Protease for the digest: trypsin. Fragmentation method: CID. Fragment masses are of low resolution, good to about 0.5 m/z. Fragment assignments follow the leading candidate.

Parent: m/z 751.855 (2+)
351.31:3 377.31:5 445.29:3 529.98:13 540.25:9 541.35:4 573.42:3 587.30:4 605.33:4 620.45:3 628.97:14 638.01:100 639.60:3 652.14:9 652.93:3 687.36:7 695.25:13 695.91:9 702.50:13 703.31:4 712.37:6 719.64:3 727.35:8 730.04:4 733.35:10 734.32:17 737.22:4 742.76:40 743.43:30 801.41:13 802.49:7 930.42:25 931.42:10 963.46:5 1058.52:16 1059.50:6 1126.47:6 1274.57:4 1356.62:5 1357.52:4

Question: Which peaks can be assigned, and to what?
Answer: 377.31 -> y3, 445.29 -> b4, 529.98 -> y8^2, 540.25 -> y4, 541.35 -> y4 iso1, 573.42 -> b5, 628.97 -> y10-18^2, 638.01 -> y10^2, 687.36 -> y5, 695.25 -> y11^2, 702.50 -> b6, 703.31 -> b6 iso1, 742.76 -> parent-18^2, 801.41 -> y6, 802.49 -> y6 iso1, 930.42 -> y7, 931.42 -> y7 iso1, 963.46 -> b8, 1058.52 -> y8, 1059.50 -> y8 iso1, 1126.47 -> b9, 1274.57 -> y10, 1356.62 -> b11, 1357.52 -> b11 iso1

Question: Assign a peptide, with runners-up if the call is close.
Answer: LDSEKENFYTEK - 99%

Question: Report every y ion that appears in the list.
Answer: y3, y4, y5, y6, y7, y8, y10 and y11.

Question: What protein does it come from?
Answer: Small ribosomal subunit protein uS15m (A0A8W8J3R2), residues 328 to 339; number of other genes with the same peptide: 2.

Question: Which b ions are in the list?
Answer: b4, b5, b6, b8, b9 and b11.